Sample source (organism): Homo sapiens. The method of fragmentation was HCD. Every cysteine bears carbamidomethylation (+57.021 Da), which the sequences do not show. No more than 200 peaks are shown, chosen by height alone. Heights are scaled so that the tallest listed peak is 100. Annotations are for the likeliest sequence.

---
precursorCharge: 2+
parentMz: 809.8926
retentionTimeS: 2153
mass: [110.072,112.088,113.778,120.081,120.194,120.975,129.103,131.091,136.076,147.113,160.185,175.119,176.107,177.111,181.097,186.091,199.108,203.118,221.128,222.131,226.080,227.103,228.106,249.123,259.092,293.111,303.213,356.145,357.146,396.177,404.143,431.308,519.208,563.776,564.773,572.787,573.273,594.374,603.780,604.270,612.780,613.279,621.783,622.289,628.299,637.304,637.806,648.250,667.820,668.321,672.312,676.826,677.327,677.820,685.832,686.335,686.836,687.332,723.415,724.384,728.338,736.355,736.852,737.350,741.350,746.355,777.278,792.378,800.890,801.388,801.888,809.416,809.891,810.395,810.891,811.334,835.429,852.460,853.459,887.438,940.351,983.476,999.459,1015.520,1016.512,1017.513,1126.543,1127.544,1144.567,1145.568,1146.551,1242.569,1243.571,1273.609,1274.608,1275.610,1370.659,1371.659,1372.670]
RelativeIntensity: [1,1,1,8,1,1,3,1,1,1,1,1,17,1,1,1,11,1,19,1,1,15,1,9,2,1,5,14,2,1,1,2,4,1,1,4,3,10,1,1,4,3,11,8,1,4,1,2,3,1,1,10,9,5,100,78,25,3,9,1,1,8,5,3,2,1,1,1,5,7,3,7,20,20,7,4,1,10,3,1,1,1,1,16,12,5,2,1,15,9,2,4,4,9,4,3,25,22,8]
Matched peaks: 112.088 R-NH3 immonium; 120.081 F immonium; 129.103 y1-H2O; 136.076 Y immonium; 147.113 y1; 181.097 int. TP-H2O; 199.108 int. TP; 221.128 a2; 222.131 a2 iso1; 227.103 int. PE; 228.106 int. PE iso1; 249.123 b2; 259.092 int. EE; 293.111 int. EY; 303.213 y2; 356.145 int. PEE; 357.146 int. PEE iso1; 431.308 y3; 519.208 int. PEEY; 563.776 y8-H2O^2+; 572.787 y8^2+; 594.374 y4; 604.270 b5; 628.299 y9-H2O^2+; 637.304 y9^2+; 637.806 y9^2+ iso1; 648.250 int. PEEYE; 676.826 y10-H2O^2+; 677.327 y10-H2O^2+ iso1; 685.832 y10^2+; 686.335 y10^2+ iso1; 686.836 y10^2+ iso2; 687.332 y10^2+ iso3; 723.415 y5; 736.355 y11^2+; 736.852 y11^2+ iso1; 737.350 y11^2+ iso2; 800.890 precursor-H2O^2+; 801.388 precursor-NH3^2+; 801.888 precursor-NH3^2+ iso1; 809.891 precursor^2+; 810.395 precursor^2+ iso1; 810.891 precursor^2+ iso2; 835.429 y6-NH3; 852.460 y6; 853.459 y6 iso1; 1015.520 y7; 1126.543 y8-H2O; 1127.544 y8-H2O iso1; 1144.567 y8; 1145.568 y8 iso1; 1273.609 y9; 1274.608 y9 iso1; 1275.610 y9 iso2; 1370.659 y10; 1371.659 y10 iso1; 1372.670 y10 iso2
Possible peptides:
1. FTPEEYEEYKRK (0.99)
Modified residues: none | Elemental formula: C74H107N17O24 | Bonds covered: 11 of 11 | From protein: Protein FAM221A (FAM221A, A4D161) | Residues: 33-44 | Measured neutral mass: 1617.771 Da | Stretches of unproven order: none